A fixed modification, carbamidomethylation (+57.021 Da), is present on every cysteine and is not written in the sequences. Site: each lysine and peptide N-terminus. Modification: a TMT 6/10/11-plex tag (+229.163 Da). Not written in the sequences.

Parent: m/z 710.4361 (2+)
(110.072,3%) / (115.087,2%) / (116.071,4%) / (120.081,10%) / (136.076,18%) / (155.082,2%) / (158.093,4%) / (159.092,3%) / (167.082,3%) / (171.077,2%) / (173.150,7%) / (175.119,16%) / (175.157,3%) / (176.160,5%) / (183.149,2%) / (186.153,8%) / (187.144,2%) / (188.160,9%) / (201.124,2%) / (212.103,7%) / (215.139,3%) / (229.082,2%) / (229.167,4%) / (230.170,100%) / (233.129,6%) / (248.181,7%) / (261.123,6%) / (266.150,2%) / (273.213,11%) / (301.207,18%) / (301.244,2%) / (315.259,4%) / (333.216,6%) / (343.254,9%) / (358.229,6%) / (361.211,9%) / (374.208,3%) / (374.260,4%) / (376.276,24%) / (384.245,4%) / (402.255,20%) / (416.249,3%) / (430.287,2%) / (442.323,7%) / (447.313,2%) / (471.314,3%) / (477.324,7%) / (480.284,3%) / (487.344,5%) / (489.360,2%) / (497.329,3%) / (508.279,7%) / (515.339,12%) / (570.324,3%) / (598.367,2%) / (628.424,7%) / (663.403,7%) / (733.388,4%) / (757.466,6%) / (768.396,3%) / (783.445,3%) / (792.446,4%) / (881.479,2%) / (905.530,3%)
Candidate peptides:
1. ATILEWTK (99%)
Modified residues: only the fixed ones
Precursor mass error: +2.6 ppm
Matched intensity: 52%
Backbone bonds with an ion: 7 of 7
Precursor neutral mass: 1418.858 Da
Residues the ladder does not order: none
Peak annotations:
  230.170 intact tag
  376.276 y_1
  402.255 b_2
  301.207 b_1
  515.339 b_3
  273.213 a_1
  477.324 y_2
  628.424 b_4
  663.403 y_3
  757.466 b_5
  487.344 a_3
  374.260 a_2
  384.245 b_2-H2O
  792.446 y_4
  905.530 y_5
  159.092 imm W
  497.329 b_3-H2O

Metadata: The specimen is from Emiliania huxleyi. Digestion enzyme: trypsin. Instrument used: Q Exactive HF. Fragmentation used: HCD.